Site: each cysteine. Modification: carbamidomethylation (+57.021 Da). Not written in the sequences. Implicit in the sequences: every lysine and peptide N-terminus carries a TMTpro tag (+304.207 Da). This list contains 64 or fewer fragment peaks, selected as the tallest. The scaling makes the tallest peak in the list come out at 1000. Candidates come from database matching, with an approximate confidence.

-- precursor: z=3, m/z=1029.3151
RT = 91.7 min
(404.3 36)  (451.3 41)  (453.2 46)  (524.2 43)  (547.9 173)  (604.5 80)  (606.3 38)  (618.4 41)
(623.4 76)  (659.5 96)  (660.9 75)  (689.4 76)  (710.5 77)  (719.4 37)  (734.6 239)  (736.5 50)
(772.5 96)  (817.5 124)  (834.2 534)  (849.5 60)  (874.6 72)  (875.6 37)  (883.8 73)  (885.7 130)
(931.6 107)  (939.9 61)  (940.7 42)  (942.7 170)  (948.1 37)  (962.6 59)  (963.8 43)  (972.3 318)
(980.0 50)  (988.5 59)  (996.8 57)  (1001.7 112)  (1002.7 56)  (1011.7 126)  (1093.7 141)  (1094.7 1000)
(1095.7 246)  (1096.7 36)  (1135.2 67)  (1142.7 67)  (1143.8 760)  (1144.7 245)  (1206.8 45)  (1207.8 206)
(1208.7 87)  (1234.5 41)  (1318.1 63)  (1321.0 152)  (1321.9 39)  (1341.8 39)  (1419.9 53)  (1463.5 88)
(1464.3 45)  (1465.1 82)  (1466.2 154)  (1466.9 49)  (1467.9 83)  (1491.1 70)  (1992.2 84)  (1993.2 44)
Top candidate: GGVTIAQGGVLPNIQAVLLPKK
Reliability: 90%
Chemical formula: C123[13C]21H248N30[15N]6O36
Calculated mass: 3084.9209 Da
Bond coverage: 7 of 21
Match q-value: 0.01
Termini: one end was not made by the enzyme
Fragment ions: 1093.7 y(4) | 931.6 b(7) | 883.8 y(2) | 988.5 b(8) | 1206.8 y(5) | 940.7 b(17)²⁺ | 451.3 y(1) | 1234.5 y(18)²⁺ | 719.4 y(15)³⁺

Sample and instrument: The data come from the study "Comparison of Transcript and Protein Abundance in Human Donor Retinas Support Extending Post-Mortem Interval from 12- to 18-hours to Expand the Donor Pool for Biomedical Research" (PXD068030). Species of origin: Homo sapiens. Conditions of this sample: material: retina (macular punch inferior to fovea); mixed in multiplex: post-mortem interval 12 h and 18 h, 7 donors; fraction: high pH fraction 50% acetonitrile. The protease here was trypsin. Fragment spectra were generated by CID and measured on Orbitrap Eclipse. MS2 resolution: low (0.5 m/z tolerance).